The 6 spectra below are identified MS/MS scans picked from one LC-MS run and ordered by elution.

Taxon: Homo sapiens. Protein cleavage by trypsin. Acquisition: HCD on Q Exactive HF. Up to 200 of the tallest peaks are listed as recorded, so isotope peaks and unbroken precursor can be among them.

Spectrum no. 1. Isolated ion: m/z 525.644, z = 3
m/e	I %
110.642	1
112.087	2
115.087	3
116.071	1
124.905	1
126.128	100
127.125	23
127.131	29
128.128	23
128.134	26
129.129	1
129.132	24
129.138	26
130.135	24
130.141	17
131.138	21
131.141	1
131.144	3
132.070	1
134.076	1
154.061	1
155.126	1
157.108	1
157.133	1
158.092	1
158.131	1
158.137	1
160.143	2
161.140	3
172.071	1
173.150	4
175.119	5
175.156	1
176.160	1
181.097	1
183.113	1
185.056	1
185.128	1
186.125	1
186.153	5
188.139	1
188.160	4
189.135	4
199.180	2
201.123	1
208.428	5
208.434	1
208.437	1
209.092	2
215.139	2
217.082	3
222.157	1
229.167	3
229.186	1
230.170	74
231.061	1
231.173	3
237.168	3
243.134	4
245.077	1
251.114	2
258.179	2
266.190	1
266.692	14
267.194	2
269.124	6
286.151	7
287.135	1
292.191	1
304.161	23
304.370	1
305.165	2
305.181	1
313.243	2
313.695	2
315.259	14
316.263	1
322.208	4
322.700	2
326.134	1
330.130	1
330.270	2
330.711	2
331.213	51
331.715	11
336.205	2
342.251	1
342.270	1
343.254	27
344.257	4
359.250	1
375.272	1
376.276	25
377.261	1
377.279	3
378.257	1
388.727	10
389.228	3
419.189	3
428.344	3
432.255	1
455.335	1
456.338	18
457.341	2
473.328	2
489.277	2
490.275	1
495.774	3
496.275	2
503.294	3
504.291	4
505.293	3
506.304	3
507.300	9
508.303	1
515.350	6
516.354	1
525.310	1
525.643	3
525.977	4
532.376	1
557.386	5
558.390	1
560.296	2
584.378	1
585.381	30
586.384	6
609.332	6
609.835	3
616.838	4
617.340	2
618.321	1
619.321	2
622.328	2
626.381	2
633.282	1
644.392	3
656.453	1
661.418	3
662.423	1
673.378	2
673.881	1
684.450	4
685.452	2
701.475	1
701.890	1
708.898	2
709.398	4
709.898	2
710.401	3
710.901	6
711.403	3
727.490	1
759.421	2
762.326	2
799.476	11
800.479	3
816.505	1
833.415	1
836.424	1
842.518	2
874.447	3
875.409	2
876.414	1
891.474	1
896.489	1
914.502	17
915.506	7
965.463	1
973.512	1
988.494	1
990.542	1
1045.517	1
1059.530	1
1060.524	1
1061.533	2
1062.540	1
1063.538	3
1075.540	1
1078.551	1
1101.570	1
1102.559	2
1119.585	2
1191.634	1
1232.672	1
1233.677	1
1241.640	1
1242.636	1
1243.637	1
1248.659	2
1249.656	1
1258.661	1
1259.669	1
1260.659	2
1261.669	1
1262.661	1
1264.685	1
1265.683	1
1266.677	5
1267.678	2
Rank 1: (tmt)-LIEVDDERK(tmt), probability 99%
Chemical formula: C63[13C]8H121N15[15N]2O22; Cleavages seen: 8 of 8
Identified fragments: 126.128 (reporter ion), 230.170 (whole tag), 331.213 (y3(2+)), 585.381 (b3), 127.131 (reporter ion), 343.254 (b1), 129.138 (reporter ion), 128.134 (reporter ion), 376.276 (y1), 129.132 (reporter ion), 130.135 (reporter ion), 128.128 (reporter ion), 127.125 (reporter ion), 131.138 (reporter ion), 456.338 (b2), 914.502 (b6), 130.141 (reporter ion), 266.692 (y2(2+)), 315.259 (a1), 331.715 (y3(2+) M+1), 799.476 (b5), 388.727 (y4(2+)), 286.151 (int ER), 915.506 (b6 M+1), 586.384 (b3 M+1), 515.350 (y2-NH3), 557.386 (a3), 684.450 (b4), 322.208 (y3-H2O(2+)), 525.977 (precursor(3+) M+1), 616.838 (y8(2+)), 243.134 (int IE), 344.257 (b1 M+1), 644.392 (y3-NH3), 800.479 (b5 M+1), 131.144 (reporter ion), 525.643 (precursor(3+)), 495.774 (y6(2+)), 231.173 (whole tag M+1), 428.344 (a2), 661.418 (y3), 874.447 (y5-NH3), 389.228 (y4(2+) M+1), 377.279 (y1 M+1), 217.082 (int DE-CO), 759.421 (y4-NH3), 457.341 (b2 M+1), 258.179 (y2-NH3(2+)), 322.700 (y3-NH3(2+)), 1102.559 (y7-NH3), 215.139 (int IE-CO), 1119.585 (y7), 496.275 (y6(2+) M+1), 560.296 (y7(2+)), 267.194 (y2(2+) M+1), 617.340 (y8(2+) M+1), 112.087 (imm(R-NH3)), 685.452 (b4 M+1), 231.061 (int DD), 656.453 (a4), 558.390 (a3 M+1), 330.130 (int VDD), 662.423 (y3 M+1), 129.129 (reporter ion), 131.141 (reporter ion), 245.077 (int DE), 316.263 (a1 M+1), 516.354 (y2-NH3 M+1), 973.512 (y6-NH3), 1232.672 (y8), 891.474 (y5), 990.542 (y6), 532.376 (y2), 1233.677 (y8 M+1), 896.489 (b6-H2O), 1101.570 (y7-H2O), 359.250 (y1-NH3)

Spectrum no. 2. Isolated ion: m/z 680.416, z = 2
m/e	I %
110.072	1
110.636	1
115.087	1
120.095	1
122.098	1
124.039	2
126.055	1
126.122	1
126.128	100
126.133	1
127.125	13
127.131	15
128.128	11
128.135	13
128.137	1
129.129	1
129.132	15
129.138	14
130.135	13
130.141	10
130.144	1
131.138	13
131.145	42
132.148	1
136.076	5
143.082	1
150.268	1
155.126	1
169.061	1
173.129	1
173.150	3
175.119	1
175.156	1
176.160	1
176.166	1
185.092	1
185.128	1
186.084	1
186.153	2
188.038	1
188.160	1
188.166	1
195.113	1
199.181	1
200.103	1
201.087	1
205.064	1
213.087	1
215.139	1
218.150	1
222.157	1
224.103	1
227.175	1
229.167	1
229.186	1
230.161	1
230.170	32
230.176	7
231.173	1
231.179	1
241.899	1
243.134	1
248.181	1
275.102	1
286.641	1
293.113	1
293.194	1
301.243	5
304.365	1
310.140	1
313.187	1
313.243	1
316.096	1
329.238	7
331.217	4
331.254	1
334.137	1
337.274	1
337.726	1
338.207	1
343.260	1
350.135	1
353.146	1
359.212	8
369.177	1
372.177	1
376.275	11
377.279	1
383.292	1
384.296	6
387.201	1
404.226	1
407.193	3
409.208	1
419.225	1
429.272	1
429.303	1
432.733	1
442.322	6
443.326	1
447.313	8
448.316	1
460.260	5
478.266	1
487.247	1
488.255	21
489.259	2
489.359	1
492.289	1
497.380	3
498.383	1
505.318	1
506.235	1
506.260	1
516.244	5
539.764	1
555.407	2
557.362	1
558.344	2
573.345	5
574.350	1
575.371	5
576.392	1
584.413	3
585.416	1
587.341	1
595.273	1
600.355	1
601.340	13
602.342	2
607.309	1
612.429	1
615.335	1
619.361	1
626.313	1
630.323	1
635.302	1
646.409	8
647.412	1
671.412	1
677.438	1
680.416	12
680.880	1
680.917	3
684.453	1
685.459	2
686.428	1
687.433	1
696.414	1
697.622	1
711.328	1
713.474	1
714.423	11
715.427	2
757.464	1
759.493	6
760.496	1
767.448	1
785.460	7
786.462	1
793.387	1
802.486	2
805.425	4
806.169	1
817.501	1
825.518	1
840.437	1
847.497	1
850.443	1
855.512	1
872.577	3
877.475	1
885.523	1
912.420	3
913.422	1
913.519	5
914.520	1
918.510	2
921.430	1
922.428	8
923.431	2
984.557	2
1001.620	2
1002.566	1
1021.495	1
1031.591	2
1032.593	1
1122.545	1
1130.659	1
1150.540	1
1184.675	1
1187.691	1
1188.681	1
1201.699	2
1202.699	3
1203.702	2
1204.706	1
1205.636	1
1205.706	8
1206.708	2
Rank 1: (tmt)-EEILAQAK(tmt), probability 99%
Chemical formula: C55[13C]8H108N12[15N]2O18; Cleavages seen: 7 of 7
Identified fragments: 126.128 (reporter ion), 131.145 (reporter ion), 230.170 (whole tag), 488.255 (b2), 127.131 (reporter ion), 129.132 (reporter ion), 129.138 (reporter ion), 130.135 (reporter ion), 601.340 (b3), 128.135 (reporter ion), 131.138 (reporter ion), 127.125 (reporter ion), 680.416 (precursor(2+)), 714.423 (b4), 128.128 (reporter ion), 376.275 (y1), 130.141 (reporter ion), 646.409 (y4), 447.313 (y2), 359.212 (b1), 785.460 (b5), 759.493 (y5), 460.260 (a2), 575.371 (y3), 573.345 (a3), 913.519 (b6), 331.217 (a1), 680.917 (precursor(2+) M+1), 872.577 (y6), 602.342 (b3 M+1), 984.557 (b7), 558.344 (y3-NH3), 489.259 (b2 M+1), 715.427 (b4 M+1), 1001.620 (y7), 885.523 (a6), 686.428 (a4), 231.173 (whole tag M+1), 377.279 (y1 M+1), 914.520 (b6 M+1), 786.462 (b5 M+1), 243.134 (int EI), 132.148 (reporter ion M+1), 126.122 (reporter ion), 227.175 (int IL), 129.129 (reporter ion), 128.137 (reporter ion), 185.128 (int LA), 215.139 (int EI-CO), 557.362 (y3-H2O), 760.496 (y5 M+1), 313.187 (int LAQ), 200.103 (int AQ), 130.144 (reporter ion), 448.316 (y2 M+1), 574.350 (a3 M+1), 647.412 (y4 M+1), 126.133 (reporter ion), 671.412 (precursor-H2O(2+)), 696.414 (b4-H2O), 757.464 (a5), 687.433 (a4 M+1), 199.181 (int IL-CO), 767.448 (b5-H2O), 429.303 (y2-H2O)

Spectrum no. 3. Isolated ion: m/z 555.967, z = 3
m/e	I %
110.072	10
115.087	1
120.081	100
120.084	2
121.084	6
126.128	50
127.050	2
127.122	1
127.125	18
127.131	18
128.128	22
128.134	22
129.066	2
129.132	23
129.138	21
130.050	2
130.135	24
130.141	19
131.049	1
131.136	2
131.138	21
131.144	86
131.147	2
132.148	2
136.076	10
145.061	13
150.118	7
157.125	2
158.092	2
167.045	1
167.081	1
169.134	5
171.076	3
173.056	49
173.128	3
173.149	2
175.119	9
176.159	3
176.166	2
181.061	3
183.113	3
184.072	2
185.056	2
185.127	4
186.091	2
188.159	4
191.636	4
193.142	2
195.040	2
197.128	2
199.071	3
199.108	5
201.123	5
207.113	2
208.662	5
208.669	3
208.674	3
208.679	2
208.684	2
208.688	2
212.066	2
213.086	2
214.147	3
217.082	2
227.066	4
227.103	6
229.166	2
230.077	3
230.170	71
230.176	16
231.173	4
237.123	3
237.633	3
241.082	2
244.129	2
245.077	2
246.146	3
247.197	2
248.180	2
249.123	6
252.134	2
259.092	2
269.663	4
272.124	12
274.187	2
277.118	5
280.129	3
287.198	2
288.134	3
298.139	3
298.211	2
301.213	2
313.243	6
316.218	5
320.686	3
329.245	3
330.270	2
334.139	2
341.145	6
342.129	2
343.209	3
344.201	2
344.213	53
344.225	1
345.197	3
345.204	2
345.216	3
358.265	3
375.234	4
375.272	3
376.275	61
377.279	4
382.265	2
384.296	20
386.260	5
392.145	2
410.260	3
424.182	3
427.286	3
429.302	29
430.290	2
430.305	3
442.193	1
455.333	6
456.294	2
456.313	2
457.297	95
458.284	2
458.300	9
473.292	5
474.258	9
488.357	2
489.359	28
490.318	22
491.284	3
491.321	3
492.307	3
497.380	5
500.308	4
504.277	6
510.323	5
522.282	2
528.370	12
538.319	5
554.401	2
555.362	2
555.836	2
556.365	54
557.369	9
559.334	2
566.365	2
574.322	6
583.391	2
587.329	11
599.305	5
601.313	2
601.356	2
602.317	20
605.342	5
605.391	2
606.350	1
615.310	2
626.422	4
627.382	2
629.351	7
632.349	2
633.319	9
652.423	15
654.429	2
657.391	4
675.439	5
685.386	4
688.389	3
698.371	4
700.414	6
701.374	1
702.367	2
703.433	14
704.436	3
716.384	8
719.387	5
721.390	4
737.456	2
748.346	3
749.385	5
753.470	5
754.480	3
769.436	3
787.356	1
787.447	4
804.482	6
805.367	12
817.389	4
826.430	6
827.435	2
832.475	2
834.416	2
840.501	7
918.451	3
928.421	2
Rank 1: (tmt)-NLVFEDNDNK(tmt), probability 99%
Chemical formula: C67[13C]8H118N16[15N]2O24; Cleavages seen: 8 of 9
Identified fragments: 120.081 (imm(F)), 457.297 (b2), 131.144 (reporter ion), 230.170 (whole tag), 376.275 (y1), 344.213 (b1), 126.128 (reporter ion), 429.302 (a2), 130.135 (reporter ion), 129.132 (reporter ion), 490.318 (y2), 128.134 (reporter ion), 128.128 (reporter ion), 129.138 (reporter ion), 131.138 (reporter ion), 130.141 (reporter ion), 127.131 (reporter ion), 127.125 (reporter ion), 703.433 (b4), 528.370 (a3), 587.329 (y3-H2O), 458.300 (b2 M+1), 804.482 (a5), 249.123 (int FE-CO), 121.084 (imm(F) M+1), 719.387 (y4), 316.218 (a1), 277.118 (int FE), 605.342 (y3), 473.292 (y2-NH3), 675.439 (a4), 231.173 (whole tag M+1), 377.279 (y1 M+1), 227.066 (int ED-H2O), 817.389 (y5-NH3), 230.077 (int DN), 358.265 (y1-H2O), 704.436 (b4 M+1), 430.305 (a2 M+1), 491.321 (y2 M+1), 832.475 (b5), 245.077 (int ED), 131.147 (reporter ion), 132.148 (reporter ion M+1), 834.416 (y5), 217.082 (int ED-CO), 702.367 (y4-NH3), 131.136 (reporter ion), 392.145 (int FED), 127.122 (reporter ion), 606.350 (y3 M+1), 701.374 (y4-H2O)

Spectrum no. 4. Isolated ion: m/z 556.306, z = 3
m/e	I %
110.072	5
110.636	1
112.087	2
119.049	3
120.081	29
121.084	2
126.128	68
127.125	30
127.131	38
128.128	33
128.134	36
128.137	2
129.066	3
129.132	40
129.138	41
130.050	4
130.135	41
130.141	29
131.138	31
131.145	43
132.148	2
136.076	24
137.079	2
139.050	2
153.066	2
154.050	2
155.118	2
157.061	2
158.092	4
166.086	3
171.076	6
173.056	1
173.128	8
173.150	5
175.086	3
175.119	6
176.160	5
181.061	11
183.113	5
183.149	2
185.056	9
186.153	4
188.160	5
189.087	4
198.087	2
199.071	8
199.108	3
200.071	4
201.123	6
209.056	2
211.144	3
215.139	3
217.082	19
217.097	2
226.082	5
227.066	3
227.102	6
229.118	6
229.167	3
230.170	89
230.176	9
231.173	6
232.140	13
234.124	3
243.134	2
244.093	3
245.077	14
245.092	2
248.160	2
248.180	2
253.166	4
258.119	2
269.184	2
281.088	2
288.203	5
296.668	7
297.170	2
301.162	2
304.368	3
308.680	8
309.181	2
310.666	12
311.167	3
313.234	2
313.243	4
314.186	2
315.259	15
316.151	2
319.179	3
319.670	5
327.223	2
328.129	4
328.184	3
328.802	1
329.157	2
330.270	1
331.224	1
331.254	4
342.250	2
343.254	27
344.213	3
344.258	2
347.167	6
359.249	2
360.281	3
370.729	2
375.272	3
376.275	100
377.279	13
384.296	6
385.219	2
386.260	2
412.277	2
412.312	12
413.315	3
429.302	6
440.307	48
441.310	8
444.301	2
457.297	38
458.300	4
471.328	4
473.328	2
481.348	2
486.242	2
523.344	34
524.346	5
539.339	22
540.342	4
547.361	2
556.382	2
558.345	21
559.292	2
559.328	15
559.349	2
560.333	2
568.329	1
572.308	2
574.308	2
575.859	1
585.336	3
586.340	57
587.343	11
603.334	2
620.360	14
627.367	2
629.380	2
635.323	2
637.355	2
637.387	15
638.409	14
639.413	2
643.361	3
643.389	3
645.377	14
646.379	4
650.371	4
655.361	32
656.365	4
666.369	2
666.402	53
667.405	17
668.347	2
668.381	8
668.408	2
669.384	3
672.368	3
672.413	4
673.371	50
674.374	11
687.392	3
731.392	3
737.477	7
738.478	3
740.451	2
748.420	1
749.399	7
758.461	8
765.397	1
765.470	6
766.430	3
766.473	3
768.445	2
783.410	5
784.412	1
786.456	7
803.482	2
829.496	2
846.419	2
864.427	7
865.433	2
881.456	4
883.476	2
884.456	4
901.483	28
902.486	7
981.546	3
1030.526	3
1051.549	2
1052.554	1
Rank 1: (tmt)-LNESLDENFK(tmt), probability 99%
Chemical formula: C68[13C]8H121N15[15N]2O24; Cleavages seen: 9 of 9
Identified fragments: 376.275 (y1), 230.170 (whole tag), 126.128 (reporter ion), 586.340 (b3), 673.371 (b4), 131.145 (reporter ion), 129.138 (reporter ion), 130.135 (reporter ion), 129.132 (reporter ion), 457.297 (b2), 127.131 (reporter ion), 128.134 (reporter ion), 523.344 (y2), 128.128 (reporter ion), 655.361 (b4-H2O), 131.138 (reporter ion), 127.125 (reporter ion), 120.081 (imm(F)), 130.141 (reporter ion), 901.483 (b6), 343.254 (b1), 558.345 (a3), 217.082 (int ES), 315.259 (a1), 637.387 (y3), 645.377 (a4), 245.077 (int DE), 620.360 (y3-NH3), 377.279 (y1 M+1), 674.374 (b4 M+1), 587.343 (b3 M+1), 199.071 (int ES-H2O), 173.128 (int SL-CO), 758.461 (a5), 902.486 (b6 M+1), 786.456 (b5), 864.427 (y5-NH3), 749.399 (y4-NH3), 229.118 (int LD), 231.173 (whole tag M+1), 429.302 (a2), 201.123 (int SL), 226.082 (int NE-H2O), 183.113 (int SL-H2O), 524.346 (y2 M+1), 458.300 (b2 M+1), 646.379 (a4 M+1), 884.456 (b6-NH3), 656.365 (b4-H2O M+1), 881.456 (y5), 189.087 (int ES-CO), 766.430 (y4), 227.066 (int DE-H2O), 1030.526 (b7), 244.093 (int NE), 559.349 (a3 M+1), 132.148 (reporter ion M+1), 121.084 (imm(F) M+1), 344.258 (b1 M+1), 359.249 (y1-NH3), 883.476 (b6-H2O), 768.445 (b5-H2O), 316.151 (int SLD), 128.137 (reporter ion), 865.433 (y5-NH3 M+1), 568.329 (b3-H2O), 748.420 (y4-H2O)

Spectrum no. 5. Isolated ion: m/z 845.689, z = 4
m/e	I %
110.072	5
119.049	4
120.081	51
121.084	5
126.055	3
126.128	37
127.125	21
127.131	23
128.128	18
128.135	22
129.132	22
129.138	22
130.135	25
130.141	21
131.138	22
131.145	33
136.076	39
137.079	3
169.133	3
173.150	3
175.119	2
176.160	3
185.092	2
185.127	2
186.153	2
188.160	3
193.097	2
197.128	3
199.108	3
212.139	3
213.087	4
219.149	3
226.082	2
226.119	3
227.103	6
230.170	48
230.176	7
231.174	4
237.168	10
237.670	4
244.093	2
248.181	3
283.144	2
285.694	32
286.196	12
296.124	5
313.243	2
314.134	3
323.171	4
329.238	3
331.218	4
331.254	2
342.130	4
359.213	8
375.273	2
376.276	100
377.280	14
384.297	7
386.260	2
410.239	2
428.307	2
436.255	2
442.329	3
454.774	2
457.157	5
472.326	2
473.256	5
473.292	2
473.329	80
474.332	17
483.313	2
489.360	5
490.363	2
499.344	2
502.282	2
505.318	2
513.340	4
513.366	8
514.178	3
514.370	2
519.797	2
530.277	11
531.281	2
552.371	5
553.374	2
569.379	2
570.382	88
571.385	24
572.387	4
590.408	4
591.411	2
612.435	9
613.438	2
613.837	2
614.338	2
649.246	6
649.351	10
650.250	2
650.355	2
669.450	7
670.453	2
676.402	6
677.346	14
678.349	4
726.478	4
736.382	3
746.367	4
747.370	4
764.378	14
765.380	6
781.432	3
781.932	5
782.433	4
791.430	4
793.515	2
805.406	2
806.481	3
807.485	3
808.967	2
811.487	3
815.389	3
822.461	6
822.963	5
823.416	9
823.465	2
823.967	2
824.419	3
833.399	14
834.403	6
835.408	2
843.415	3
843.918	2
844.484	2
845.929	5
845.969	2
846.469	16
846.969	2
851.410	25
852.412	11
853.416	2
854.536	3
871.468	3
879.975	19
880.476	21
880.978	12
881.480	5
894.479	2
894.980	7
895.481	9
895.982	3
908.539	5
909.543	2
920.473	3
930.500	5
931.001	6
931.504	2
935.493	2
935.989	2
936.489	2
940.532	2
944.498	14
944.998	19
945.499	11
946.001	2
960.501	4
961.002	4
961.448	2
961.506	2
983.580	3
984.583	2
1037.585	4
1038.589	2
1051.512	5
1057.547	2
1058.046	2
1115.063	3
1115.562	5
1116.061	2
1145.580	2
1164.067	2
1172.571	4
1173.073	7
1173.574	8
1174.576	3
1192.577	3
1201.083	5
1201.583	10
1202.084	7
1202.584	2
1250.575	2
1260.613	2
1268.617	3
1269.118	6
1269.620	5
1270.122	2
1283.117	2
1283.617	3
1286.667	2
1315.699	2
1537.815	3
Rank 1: (tmt)-ENGFSSPPQIK(tmt)DEPEDDGYFVPPK(tmt), probability 99%
Chemical formula: C145[13C]12H234N31[15N]3O48; Cleavages seen: 18 of 23
Identified fragments: 376.276 (y1), 570.382 (y3), 473.329 (y2), 120.081 (imm(F)), 230.170 (whole tag), 136.076 (imm(Y)), 126.128 (reporter ion), 131.145 (reporter ion), 285.694 (y3(2+)), 851.410 (b6), 130.135 (reporter ion), 571.385 (y3 M+1), 127.131 (reporter ion), 129.132 (reporter ion), 129.138 (reporter ion), 128.135 (reporter ion), 131.138 (reporter ion), 880.476 (b12(2+) M+1), 127.125 (reporter ion), 130.141 (reporter ion), 879.975 (b12(2+)), 944.998 (b13(2+) M+1), 128.128 (reporter ion), 474.332 (y2 M+1), 764.378 (b5), 833.399 (b6-H2O), 944.498 (b13(2+)), 677.346 (b4), 377.280 (y1 M+1), 286.196 (y3(2+) M+1), 880.978 (b12(2+) M+2), 852.412 (b6 M+1), 945.499 (b13(2+) M+2), 530.277 (b3), 237.168 (y2(2+)), 649.351 (a4), 1201.583 (b18(2+) M+1), 823.416 (a6), 1173.574 (b17(2+) M+2), 359.213 (b1), 1173.073 (b17(2+) M+1), 669.450 (y4), 1202.084 (b18(2+) M+2), 227.103 (int EP), 765.380 (b5 M+1), 822.461 (b11(2+)), 834.403 (b6-H2O M+1), 457.157 (int PEDD), 121.084 (imm(F) M+1), 822.963 (b11(2+) M+1), 1201.083 (b18(2+)), 473.256 (b2), 908.539 (int PPQIK(tmt)D), 881.480 (b12(2+) M+3), 1115.562 (b16(2+) M+1), 552.371 (y3-H2O), 323.171 (int PPQ), 231.174 (whole tag M+1), 746.367 (b5-H2O), 331.218 (a1), 342.130 (int DEP), 572.387 (y3 M+2), 1172.571 (b17(2+)), 237.670 (y2(2+) M+1), 678.349 (b4 M+1), 747.370 (b5-H2O M+1), 226.119 (int PQ), 137.079 (imm(Y) M+1), 736.382 (a5), 197.128 (int VP), 199.108 (int EP-CO), 514.178 (int PEDDG), 1115.063 (b16(2+)), 811.487 (int PQIK(tmt)D), 871.468 (b12-NH3(2+)), 169.133 (int VP-CO), 1192.577 (b18-NH3(2+)), 824.419 (a6 M+1), 853.416 (b6 M+2), 1058.046 (b15(2+) M+1), 650.355 (a4 M+1), 909.543 (int PPQIK(tmt)D M+1), 1202.584 (b18(2+) M+3), 670.453 (y4 M+1), 940.532 (int PQIK(tmt)DE), 946.001 (b13(2+) M+3), 935.989 (b13-NH3(2+)), 531.281 (b3 M+1), 936.489 (b13-NH3(2+) M+1), 473.292 (int K(tmt)D), 1164.067 (b17-NH3(2+)), 835.408 (b6-H2O M+2), 1286.667 (b10), 793.515 (int PPQIK(tmt)), 185.092 (int SP), 1116.061 (b16(2+) M+2), 1057.547 (b15(2+)), 502.282 (a3), 823.465 (b11(2+) M+2), 823.967 (b11(2+) M+3), 553.374 (y3-H2O M+1), 436.255 (int PPQI), 935.493 (b13-H2O(2+))

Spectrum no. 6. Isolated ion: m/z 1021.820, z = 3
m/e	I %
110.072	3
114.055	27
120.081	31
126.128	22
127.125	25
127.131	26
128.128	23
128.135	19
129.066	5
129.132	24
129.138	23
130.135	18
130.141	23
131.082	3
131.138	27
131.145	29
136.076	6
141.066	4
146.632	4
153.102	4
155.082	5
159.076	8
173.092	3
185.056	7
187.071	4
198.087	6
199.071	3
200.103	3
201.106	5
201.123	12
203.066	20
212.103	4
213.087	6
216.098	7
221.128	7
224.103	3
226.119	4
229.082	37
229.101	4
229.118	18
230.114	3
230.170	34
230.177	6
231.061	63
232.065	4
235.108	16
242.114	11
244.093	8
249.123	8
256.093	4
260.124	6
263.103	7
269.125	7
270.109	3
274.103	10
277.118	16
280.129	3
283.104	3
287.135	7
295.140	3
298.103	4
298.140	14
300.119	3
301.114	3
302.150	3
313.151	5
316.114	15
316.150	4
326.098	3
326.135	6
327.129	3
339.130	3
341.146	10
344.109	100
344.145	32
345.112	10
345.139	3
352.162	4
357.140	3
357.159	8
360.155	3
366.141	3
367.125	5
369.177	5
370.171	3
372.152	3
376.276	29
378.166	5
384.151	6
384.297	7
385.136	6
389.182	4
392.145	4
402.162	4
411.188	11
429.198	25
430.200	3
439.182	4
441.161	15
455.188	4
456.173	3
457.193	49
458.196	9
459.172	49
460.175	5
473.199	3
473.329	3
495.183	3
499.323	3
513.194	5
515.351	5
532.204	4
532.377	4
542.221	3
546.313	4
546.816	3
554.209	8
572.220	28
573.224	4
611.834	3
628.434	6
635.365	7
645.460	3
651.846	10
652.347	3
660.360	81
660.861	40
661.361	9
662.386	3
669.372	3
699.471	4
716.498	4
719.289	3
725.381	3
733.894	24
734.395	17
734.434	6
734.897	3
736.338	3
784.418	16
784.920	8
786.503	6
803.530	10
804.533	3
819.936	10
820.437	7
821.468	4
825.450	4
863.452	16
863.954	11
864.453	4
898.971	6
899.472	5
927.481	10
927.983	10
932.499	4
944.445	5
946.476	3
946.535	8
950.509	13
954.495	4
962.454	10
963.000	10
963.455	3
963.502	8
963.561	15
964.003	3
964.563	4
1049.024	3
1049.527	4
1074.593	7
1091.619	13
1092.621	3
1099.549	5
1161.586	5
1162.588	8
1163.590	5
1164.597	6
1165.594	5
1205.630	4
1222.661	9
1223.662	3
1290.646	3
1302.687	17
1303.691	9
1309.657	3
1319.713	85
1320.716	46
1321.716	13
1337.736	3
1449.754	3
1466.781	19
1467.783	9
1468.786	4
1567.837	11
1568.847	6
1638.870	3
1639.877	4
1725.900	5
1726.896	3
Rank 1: (ac)-ADEIDFTTGDAGASSTYPMQC(cam)SALRK(tmt), probability 90%
Chemical formula: C126[13C]4H204N33[15N]O47S2; Cleavages seen: 11 of 25
Identified fragments: 1319.713 (y9), 660.360 (y9(2+)), 1320.716 (y9 M+1), 660.861 (y9(2+) M+1), 229.082 (b2), 230.170 (whole tag), 120.081 (imm(F)), 376.276 (y1), 131.145 (reporter ion), 131.138 (reporter ion), 114.055 (b1), 127.131 (reporter ion), 127.125 (reporter ion), 129.132 (reporter ion), 130.141 (reporter ion), 129.138 (reporter ion), 128.128 (reporter ion), 126.128 (reporter ion), 128.135 (reporter ion), 130.135 (reporter ion), 1302.687 (y9-NH3), 963.561 (y6), 1091.619 (y7), 1321.716 (y9 M+2), 242.114 (int TTG-H2O), 803.530 (y5), 274.103 (int TGD), 651.846 (y9-NH3(2+)), 661.361 (y9(2+) M+2), 1222.661 (y8), 1303.691 (y9-NH3 M+1), 946.535 (y6-NH3), 244.093 (int GDA), 357.159 (int PMQ), 216.098 (int GAS), 287.135 (int AGAS), 1074.593 (y7-NH3), 786.503 (y5-NH3), 136.076 (imm(Y)), 198.087 (int GAS-H2O), 260.124 (int TTG), 628.434 (y3-NH3), 515.351 (y2-NH3), 964.563 (y6 M+1), 716.498 (y4), 699.471 (y4-NH3), 532.377 (y2), 439.182 (int SSTY), 546.313 (y7(2+)), 256.093 (int TGD-H2O), 1205.630 (y8-NH3), 645.460 (y3), 1223.662 (y8 M+1), 1092.621 (y7 M+1), 301.114 (int GDAG), 652.347 (y9-NH3(2+) M+1), 345.139 (int TGDA), 611.834 (y8(2+)), 546.816 (y7(2+) M+1), 200.103 (int AGA), 804.533 (y5 M+1)